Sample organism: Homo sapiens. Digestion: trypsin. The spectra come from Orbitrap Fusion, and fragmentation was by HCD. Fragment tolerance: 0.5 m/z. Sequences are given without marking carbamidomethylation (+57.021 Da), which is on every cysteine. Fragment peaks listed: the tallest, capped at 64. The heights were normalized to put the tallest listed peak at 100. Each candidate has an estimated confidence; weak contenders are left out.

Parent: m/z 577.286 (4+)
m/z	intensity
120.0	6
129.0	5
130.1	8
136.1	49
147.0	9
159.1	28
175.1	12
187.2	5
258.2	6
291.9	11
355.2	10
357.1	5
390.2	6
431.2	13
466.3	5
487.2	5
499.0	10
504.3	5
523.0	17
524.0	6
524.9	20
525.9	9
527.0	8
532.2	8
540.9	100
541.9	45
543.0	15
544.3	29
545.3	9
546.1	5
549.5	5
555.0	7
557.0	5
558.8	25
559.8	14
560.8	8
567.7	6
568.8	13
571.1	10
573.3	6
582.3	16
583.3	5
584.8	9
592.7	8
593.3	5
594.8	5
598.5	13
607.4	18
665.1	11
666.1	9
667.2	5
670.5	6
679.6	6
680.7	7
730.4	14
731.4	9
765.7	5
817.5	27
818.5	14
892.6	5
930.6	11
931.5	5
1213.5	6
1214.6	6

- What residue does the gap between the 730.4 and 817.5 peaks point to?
  With a residue mass of 87.0, serine (S) matches the gap of 87.1.

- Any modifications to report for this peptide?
  No, nothing to report.

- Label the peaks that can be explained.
  431.2 (y(3) +QQR); 544.3 (y(4) +L); 730.4 (y(5) +W); 817.5 (y(6) +S); 930.6 (y(7) +L); 390.2 (b(4)); 557.0 (b(11)^2+); 1213.5 (b(12) +T); 607.4 (b(12)^2+); 147.0 (a(2)); 175.1 (y(1) or b(2)); 136.1 (immonium Y); 159.1 (immonium W); 545.3 (y(4) 13C); 818.5 (y(6) 13C); 931.5 (y(7) 13C)

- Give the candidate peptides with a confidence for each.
  SSQSLVHSDGNTYLSWLQQR [0.99]

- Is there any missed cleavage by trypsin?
  None.

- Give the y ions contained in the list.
  y3, y4, y5, y6 and y7.

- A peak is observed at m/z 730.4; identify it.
  m/z 730.4 corresponds to y(5), i.e. the last 5 residues (WLQQR), charge 1+.

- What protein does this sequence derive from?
  Probable non-functional immunoglobulin kappa variable 2D-24 (IGKV2D-24, A0A075B6R9), residues 45 to 64; the same sequence is also encoded elsewhere (other genes: 1).